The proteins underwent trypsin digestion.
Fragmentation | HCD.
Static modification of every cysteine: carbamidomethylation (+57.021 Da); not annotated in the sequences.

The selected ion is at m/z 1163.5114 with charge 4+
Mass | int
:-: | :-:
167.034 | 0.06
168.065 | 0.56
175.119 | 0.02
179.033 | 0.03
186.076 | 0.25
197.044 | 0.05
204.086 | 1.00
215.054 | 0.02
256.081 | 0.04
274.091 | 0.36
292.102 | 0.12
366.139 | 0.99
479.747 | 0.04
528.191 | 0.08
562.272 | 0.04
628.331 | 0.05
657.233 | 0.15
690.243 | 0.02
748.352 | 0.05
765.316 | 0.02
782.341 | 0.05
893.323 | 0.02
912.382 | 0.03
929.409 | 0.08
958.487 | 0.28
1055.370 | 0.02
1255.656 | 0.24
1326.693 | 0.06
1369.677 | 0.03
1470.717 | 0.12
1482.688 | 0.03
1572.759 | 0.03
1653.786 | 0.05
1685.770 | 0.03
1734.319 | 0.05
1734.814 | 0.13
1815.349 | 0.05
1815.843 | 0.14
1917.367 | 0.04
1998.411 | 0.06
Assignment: NPNNDQVFPN[+1913.6770]GTLAPSIPIWGGSWR (90%)
Elemental formula: C197H300N40O89 | Monoisotopic mass: 4650.0179 Da | Precursor error: -0.3 ppm | Bond coverage: 8 of 24 | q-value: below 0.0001 | Precursor neutral mass: 4650.016 Da | Order taken from the database: N1-V7, P9-L13, P15-I17, P18-I19, G21-W24
Peak labels: y1 (175.12), y5 (562.27), y6 (748.35), y8 (958.49), y8²⁺ (479.75), y11 (1255.66), y11²⁺ (628.33), y12 (1326.69), b7 (782.34), b8 (929.41), b14 (1482.69), b7-NH3 (765.32), b8-NH3 (912.38), oxonium HexNAc-2H2O (168.07), oxonium HexNAc-H2O (186.08), oxonium HexNAc (204.09), oxonium NeuAc-H2O (274.09), oxonium NeuAc (292.10), oxonium HexHexNAc (366.14), oxonium Hex2HexNAc (528.19), oxonium HexHexNAcNeuAc (657.23), Y1²⁺ (1470.72), Y4²⁺ (1734.32), Y4²⁺ M+1 (1734.81)